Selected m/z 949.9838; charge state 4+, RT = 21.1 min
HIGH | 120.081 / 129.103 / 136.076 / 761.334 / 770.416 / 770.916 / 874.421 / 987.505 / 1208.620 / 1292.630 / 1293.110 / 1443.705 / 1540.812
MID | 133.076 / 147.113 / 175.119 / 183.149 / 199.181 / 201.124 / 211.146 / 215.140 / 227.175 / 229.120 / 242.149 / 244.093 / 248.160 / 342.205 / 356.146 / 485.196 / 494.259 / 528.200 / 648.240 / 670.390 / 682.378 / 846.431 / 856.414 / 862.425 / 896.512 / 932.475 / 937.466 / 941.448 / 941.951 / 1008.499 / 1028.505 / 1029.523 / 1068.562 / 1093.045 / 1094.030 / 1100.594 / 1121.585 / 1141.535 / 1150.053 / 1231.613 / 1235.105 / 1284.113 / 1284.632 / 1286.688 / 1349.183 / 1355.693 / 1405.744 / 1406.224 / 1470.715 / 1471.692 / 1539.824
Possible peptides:
  IPEEEYIILIDGLNEAEFHKPDYGDTLSSFITK, fairly high
Modifications: none
Monoisotopic mass: 3795.8771 Da
Error: +7.6 ppm
Bonds covered: 17 of 32
Measured neutral mass: 3795.906 Da
Stretches of unproven order: I1-P2, E3-Y6, G12-L13, A16-K20, P21-D22, G24-D25, T26-L27, S28-I31
Ions assigned: immonium F (120.081), y1-H2O (129.103), immonium Y (136.076), y1 (147.113), a2 (183.149), int. II-CO (199.181), int. LS (201.124), b2 (211.146), int. TL (215.140), int. II (227.175), int. ID (229.120), int. NE (244.093), y2 (248.160), int. LID (342.205), int. PEE (356.146), y6 (682.378), b6 (761.334), y15-NH3(2+) (846.431), b7-H2O (856.414), b7 (874.421), y8 (896.512), y25(3+) (937.466), b8 (987.505), y18(2+) (1028.505), y10 (1068.562), y19(2+) (1093.045), b9 (1100.594), y20-NH3(2+) (1141.535), y20(2+) (1150.053), y11 (1231.613), y22(2+) (1235.105), y23-NH3(2+) (1284.113), y23(2+) (1292.630), y13 (1443.705)

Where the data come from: Protein digestion was performed with trypsin. The peptide ions were fragmented by HCD.